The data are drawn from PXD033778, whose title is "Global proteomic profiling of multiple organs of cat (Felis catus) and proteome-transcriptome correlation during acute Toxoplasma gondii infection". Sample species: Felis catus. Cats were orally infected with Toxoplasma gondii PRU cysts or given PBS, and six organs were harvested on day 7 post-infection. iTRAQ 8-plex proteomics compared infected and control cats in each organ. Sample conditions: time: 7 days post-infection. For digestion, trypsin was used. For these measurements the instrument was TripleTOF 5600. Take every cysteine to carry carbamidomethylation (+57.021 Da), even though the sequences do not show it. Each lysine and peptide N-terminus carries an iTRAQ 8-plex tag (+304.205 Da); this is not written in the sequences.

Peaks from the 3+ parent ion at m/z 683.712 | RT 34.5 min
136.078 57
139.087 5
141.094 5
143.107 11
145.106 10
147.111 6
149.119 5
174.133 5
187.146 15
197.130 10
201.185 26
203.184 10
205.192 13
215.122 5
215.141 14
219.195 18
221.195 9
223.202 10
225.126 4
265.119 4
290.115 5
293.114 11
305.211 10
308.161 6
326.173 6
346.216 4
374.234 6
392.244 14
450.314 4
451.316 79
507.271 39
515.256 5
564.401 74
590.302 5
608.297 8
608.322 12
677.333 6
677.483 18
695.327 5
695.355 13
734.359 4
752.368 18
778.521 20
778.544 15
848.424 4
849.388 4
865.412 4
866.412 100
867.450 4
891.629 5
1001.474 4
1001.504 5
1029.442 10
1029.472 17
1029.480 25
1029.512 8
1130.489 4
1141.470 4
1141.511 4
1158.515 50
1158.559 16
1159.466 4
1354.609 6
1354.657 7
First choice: SDTSGNYEITLLK
Reliability: 0.99
Mods: only the fixed ones
Calculated mass: 2048.1251 Da
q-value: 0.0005
Protein: Annexin (ANXA3, A0ABI7Z9A7)
Protein positions: 451-463
Species: Felis catus
Measured neutral mass: 2048.114 Da
Order not shown by the fragments: none
Peaks accounted for: 136.08 -> immonium Y | 197.13 -> int(IT-H2O) | 215.14 -> int(IT) | 265.12 -> int(YE-CO) | 293.11 -> int(YE) | 305.21 -> tag ion | 392.24 -> b1 | 451.32 -> y1 | 507.27 -> b2 | 564.40 -> y2 | 590.30 -> b3-H2O | 608.32 -> b3 | 677.33 -> b4-H2O | 677.48 -> y3 | 695.36 -> b4 | 734.36 -> b5-H2O | 752.37 -> b5 | 778.54 -> y4 | 849.39 -> b6-NH3 | 866.41 -> b6 | 891.63 -> y5 | 1029.48 -> b7 | 1141.51 -> b8-NH3 | 1158.52 -> b8 | 1354.66 -> b10-H2O